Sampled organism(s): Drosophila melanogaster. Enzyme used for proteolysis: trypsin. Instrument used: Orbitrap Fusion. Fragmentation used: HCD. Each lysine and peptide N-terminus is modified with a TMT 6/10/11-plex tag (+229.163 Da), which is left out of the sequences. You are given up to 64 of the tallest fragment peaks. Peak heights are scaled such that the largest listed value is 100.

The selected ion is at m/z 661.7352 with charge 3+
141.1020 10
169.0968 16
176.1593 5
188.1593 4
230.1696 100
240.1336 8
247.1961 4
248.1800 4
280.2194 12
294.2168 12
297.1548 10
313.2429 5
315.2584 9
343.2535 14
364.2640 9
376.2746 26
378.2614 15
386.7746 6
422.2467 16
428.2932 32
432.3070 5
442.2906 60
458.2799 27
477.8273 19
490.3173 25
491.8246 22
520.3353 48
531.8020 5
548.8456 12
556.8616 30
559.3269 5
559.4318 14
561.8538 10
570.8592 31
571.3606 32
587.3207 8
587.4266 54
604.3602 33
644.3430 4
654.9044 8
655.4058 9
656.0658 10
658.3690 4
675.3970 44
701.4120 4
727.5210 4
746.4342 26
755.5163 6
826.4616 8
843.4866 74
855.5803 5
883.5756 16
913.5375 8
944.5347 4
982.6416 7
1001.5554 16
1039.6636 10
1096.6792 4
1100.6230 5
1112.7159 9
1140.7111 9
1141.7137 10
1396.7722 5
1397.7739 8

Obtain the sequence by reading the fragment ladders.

Converting the precursor at m/z 661.7352 (3+) to neutral mass gives 1982.184 Da.

y series, read from the C-terminus, beginning at water plus a proton (19.018):
y1 376.2746: +357.2568 = K(+229.16)
y2 490.3173: +114.0427 = N
y3 604.3602: +114.0429 = N
y4 675.3970: +71.0368 = A
y5 746.4342: +71.0372 = A
y6 843.4866: +97.0524 = P
y7 944.5347: +101.0481 = T
y8 1001.5554: +57.0207 = G
y9 1100.6230: +99.0676 = V
y? 1396.7722: +296.1492 = a gap, not read here
From the last y ion to the whole peptide (MH+): 586.42 = K(+229.16) with the terminal +229.16

b series, read from the N-terminus, starting from a proton (1.007):
b1 587.4266: +586.4193 = K(+229.16) with the terminal +229.16
b3 755.5163: +168.0897 = a gap that could be A + P
b4 883.5756: +128.0593 = Q
b5 982.6416: +99.0660 = V
b6 1039.6636: +57.0220 = G
b7 1140.7111: +101.0475 = T

Result: K(168.0897 Da)QVGTPAANNK, incomplete where a mass is shown.

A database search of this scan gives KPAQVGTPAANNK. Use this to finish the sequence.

Gap 168.0897 -> PA (168.090)
Its calculated mass is 1982.188 Da, and the precursor gives 1982.184.

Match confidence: 0.99
Ion assignments:
376.2746,y1
490.3173,y2
604.3602,y3
675.3970,y4
746.4342,y5
843.4866,y6
422.2467,y6++
944.5347,y7
1001.5554,y8
1100.6230,y9
1396.7722,y12
587.4266,b1
294.2168,b1++
755.5163,b3
378.2614,b3++
883.5756,b4
442.2906,b4++
982.6416,b5
491.8246,b5++
1039.6636,b6
520.3353,b6++
1140.7111,b7
570.8592,b7++
654.9044,b9++
658.3690,y4-NH3
826.4616,y6-NH3
561.8538,b7-H2O++
559.4318,a1
727.5210,a3
855.5803,a4
1112.7159,a7
656.0658,parent-NH3+++
141.1020,internal-PA-CO
169.0968,internal-PA
240.1336,internal-PAA
297.1548,internal-PAQ
230.1696,intact tag
571.3606,b7++ 13C
655.4058,b9++ 13C
1141.7137,b7 13C
1397.7739,y12 13C